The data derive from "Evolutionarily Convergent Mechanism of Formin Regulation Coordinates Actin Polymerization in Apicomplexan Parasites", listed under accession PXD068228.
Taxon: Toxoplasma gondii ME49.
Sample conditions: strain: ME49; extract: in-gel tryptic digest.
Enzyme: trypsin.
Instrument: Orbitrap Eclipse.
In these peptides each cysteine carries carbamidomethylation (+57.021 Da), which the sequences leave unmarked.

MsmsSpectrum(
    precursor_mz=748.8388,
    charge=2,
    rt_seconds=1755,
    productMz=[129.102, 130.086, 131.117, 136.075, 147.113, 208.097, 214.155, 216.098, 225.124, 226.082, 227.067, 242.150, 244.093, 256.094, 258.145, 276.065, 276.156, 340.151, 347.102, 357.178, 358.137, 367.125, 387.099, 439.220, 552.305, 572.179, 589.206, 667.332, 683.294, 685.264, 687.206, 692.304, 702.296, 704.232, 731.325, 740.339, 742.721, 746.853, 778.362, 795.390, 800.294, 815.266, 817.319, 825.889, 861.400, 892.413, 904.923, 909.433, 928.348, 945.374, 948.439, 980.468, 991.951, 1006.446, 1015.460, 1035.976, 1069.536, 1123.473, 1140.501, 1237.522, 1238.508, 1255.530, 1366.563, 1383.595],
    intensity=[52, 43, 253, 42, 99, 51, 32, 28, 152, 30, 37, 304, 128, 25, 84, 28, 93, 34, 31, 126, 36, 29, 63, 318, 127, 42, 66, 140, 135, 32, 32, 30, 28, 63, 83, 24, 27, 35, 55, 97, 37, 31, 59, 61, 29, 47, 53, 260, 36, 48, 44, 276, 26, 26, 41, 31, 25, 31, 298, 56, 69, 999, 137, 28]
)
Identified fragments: y(1) +K at 147.113 | y(2) +E at 276.156 | y(3) +Y at 439.220 | y(4) +I at 552.305 | y(5) +D at 667.332 | y(6) +Q at 795.390 | y(7) +N at 909.433 | y(8) +A at 980.468 | y(9) +C at 1140.501 | y(10) +D at 1255.530 | y(11) +Q at 1383.595 | y(11) 2+ at 692.304 | b(2) +LQ at 242.150 | b(3) +D at 357.178 | b(6) +CAN at 702.296 | b(8) +QD at 945.374 | y(1)-H2O at 129.102 | y(1)-NH3 at 130.086 | y(2)-H2O at 258.145 | y(6)-NH3 at 778.362 | y(7)-NH3 at 892.413 | y(9)-NH3 at 1123.473 | y(10)-H2O at 1237.522 | y(10)-NH3 at 1238.508 | y(11)-NH3 at 1366.563 | y(11)-H2O 2+ at 683.294 | b(2)-NH3 at 225.124 | b(3)-NH3 at 340.151 | b(6)-NH3 at 685.264 | b(8)-NH3 at 928.348 | a(2) at 214.155 | internal QD-CO at 216.098 | internal QD at 244.093 | internal DC at 276.065 | internal DCA at 347.102 | internal NQD at 358.137 | imm Y at 136.075
Possible identities:
1) LQDCANQDIYEK	very high
Elemental formula: C62H97N17O24S | Mass error: +1.2 ppm | Cleavages seen: 11 of 11 | Protein match: Importin subunit alpha (TGME49_252290, A0A125YID0) | Taxon: Toxoplasma gondii | Order taken from the database: none